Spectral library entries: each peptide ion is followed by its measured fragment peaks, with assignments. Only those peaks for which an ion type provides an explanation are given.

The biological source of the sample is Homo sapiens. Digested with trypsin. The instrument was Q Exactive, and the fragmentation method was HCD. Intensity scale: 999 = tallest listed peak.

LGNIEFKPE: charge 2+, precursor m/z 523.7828
102.056	363	Imm-E
120.081	999	Imm-F
143.118	362	a2+
171.113	527	b2+
245.114	940	y2+
285.157	721	b3+
373.210	268	y3+
649.321	313	y5+
Probability: 98%

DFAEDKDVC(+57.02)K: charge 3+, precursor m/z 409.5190
102.056	121	Imm-E
120.081	716	Imm-F
129.103	415	y1-H2O+
130.087	148	y1-NH3+
133.043	120	Imm-C(cam)
147.113	171	y1+
173.092	266	int. AE-CO
201.088	126	int. AE
235.108	999	a2+
245.096	51	b2-H2O+
260.108	69	int. VC(+57.02)
263.104	65	b2+
289.133	45	y2-H2O+
307.144	239	y2+
325.171	55	y5++
359.156	45	int. DKD
382.685	110	y6++
406.213	108	y3+
438.201	210	y7-H2O++
482.725	140	y8++
521.241	138	y4+
649.337	52	y5+
764.363	125	y6+
Probability: 99%

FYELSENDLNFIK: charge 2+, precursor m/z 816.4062
120.081	592	Imm-F
129.103	84	y1-H2O+
136.076	615	Imm-Y
147.113	128	y1+
260.198	82	y2+
283.145	999	a2+
293.114	161	int. YE
311.140	558	b2+
407.267	92	y3+
440.183	301	b3+
521.310	102	y4+
634.393	81	y5+
1079.538	213	y9+
1192.621	100	y10+
1193.621	119	y10+ M+1
1321.666	81	y11+
1322.667	106	y11+ M+1
Probability: 99%

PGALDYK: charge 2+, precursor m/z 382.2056
101.072	73	int. GA-CO
127.087	131	a2+
129.066	71	int. GA
129.103	812	y1-H2O+
130.087	361	y1-NH3+
136.076	585	Imm-Y
147.113	639	y1+
155.082	383	b2+
198.124	51	a3+
226.119	423	b3+
229.118	87	int. LD
242.151	84	int. GAL
292.166	134	y2-H2O+
300.156	77	int. ALD
310.177	999	y2+
311.209	124	a4+
339.204	110	b4+
357.178	186	int. GALD
425.205	131	y3+
454.230	322	b5+
609.326	87	y5+
666.347	443	y6+
Probability: 99%

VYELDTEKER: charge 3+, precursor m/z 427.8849
136.076	999	Imm-Y
175.119	440	y1+
235.144	249	a2+
432.260	122	y3+
445.733	167	y7++
501.250	209	y8-H2O++
510.255	120	y8++
662.348	150	y5+
777.374	221	y6+
890.460	171	y7+
Probability: 99%